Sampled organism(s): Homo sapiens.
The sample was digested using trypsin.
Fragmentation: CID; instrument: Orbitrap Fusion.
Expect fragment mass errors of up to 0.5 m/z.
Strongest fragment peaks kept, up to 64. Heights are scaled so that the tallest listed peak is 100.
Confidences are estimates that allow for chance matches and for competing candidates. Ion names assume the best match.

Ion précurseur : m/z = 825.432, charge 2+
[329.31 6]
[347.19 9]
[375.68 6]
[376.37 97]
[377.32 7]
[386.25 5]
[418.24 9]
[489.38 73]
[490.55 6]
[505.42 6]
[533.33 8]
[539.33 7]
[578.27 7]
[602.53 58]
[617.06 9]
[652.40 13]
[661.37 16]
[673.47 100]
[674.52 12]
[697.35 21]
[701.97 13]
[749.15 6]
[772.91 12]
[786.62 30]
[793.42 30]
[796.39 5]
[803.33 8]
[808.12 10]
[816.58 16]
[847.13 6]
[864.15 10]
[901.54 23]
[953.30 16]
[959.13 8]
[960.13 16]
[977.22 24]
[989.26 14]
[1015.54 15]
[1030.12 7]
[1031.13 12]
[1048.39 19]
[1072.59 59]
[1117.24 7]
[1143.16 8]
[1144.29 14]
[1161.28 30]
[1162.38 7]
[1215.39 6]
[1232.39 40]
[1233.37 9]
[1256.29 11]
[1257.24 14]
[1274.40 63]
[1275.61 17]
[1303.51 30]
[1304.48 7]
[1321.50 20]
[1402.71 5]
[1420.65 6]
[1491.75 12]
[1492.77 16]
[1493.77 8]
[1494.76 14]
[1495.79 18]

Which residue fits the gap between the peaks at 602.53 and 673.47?
The gap comes to 70.94. The residue that fits is alanine (A), residue mass 71.04.

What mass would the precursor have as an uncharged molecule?
Using (m/z − 1.00728) × 2, the mass is 1648.849 Da.

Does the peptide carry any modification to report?
Yes. Modification entry: carbamidomethylation on C2, carbamidomethylation on C5 and a TMT 6/10/11-plex tag on K13.

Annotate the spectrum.
329.31 b3-18, 347.19 b3, 376.37 y1, 377.32 y1 iso1, 418.24 b4, 489.38 y2, 490.55 y2 iso1, 578.27 b5, 602.53 y3, 617.06 y9^2 or b6-18, 652.40 y10^2, 673.47 y4, 674.52 y4 iso1, 701.97 y11^2, 749.15 b7, 786.62 y5, 816.58 prec-18^2, 847.13 b8-17, 864.15 b8, 901.54 y6, 959.13 b9-18, 977.22 b9, 1015.54 y7, 1048.39 b10, 1072.59 y8, 1144.29 b11-17, 1161.28 b11, 1162.38 b11 iso1, 1232.39 y9, 1233.37 y9 iso1, 1274.40 b12, 1303.51 y10, 1304.48 y10 iso1, 1402.71 y11

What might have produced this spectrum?
SC[Carbamidomethyl]VAC[Carbamidomethyl]GNDIALIK[TMT6plex]
Match confidence: near certain, 99%

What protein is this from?
Chymotrypsin-like elastase family member 3A (CELA3A, P09093), residues 116 to 128; it is shared, with other genes numbering 1.

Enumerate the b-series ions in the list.
b3, b4, b5, b7, b8, b9, b10, b11 and b12.

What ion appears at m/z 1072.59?
The signal at m/z 1072.59 corresponds to y8, namely the last 8 residues (GNDIALIK), charge 1+.